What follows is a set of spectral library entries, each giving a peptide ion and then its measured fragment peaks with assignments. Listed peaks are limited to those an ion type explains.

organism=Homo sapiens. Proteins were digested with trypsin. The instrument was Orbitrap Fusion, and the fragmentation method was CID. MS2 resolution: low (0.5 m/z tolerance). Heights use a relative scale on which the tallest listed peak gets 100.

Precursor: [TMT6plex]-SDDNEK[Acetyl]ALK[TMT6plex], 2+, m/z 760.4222
(547.28, 100) [b3]
(973.59, 98) [y6]
(751.20, 97) [parent-H2O++]
(730.61, 78) [y4]
(376.36, 50) [y1]
(1031.62, 45) [b7]
(560.31, 44) [y3]
(432.25, 38) [b2]
(489.28, 38) [y2]
(1088.66, 38) [y7]
(960.29, 37) [b6]
(1144.55, 32) [b8]
(790.33, 30) [b5]
Match probability: 99%

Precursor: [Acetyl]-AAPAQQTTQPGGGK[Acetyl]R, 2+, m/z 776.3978
(613.23, 100) [y6]
(684.28, 61) [y13++]
(719.86, 26) [y14++]
(793.28, 15) [b8-H2O]
(710.45, 13) [b7]
(939.48, 12) [b9]
(741.32, 9) [y7]
(609.15, 8) [b6]
(921.41, 8) [b9-H2O]
(943.47, 6) [y9]
(811.26, 6) [b8]
(767.40, 6) [parent-H2O++]
(842.34, 5) [y8]
(614.36, 5) [y6 M+1]
(1071.55, 3) [y10]
(600.30, 2) [y11++]
(459.21, 2) [y4]
(1377.67, 1) [b14]
(481.10, 1) [b5]
(595.28, 1) [y6-H2O]
Match probability: 99%

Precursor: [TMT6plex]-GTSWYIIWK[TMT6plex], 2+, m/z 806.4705
(937.34, 100) [b6]
(562.35, 81) [y2]
(788.53, 79) [y4]
(1050.72, 78) [b7]
(376.18, 70) [y1]
(797.47, 63) [parent-H2O++]
(675.45, 61) [y3]
(824.29, 53) [b5]
(951.60, 40) [y5]
(661.29, 22) [b4]
(633.35, 22) [a4]
(475.33, 18) [b3]
Match probability: 99%

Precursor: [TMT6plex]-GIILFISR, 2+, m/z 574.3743
(565.49, 100) [parent-H2O++]
(773.55, 71) [b5]
(626.48, 50) [b4]
(886.64, 32) [b6]
(748.44, 26) [y6]
(973.74, 22) [b7]
(400.28, 19) [b2]
(635.43, 18) [y5]
(287.26, 11) [b1]
(372.32, 10) [a2]
(245.24, 10) [y2-NH3]
Match probability: 99%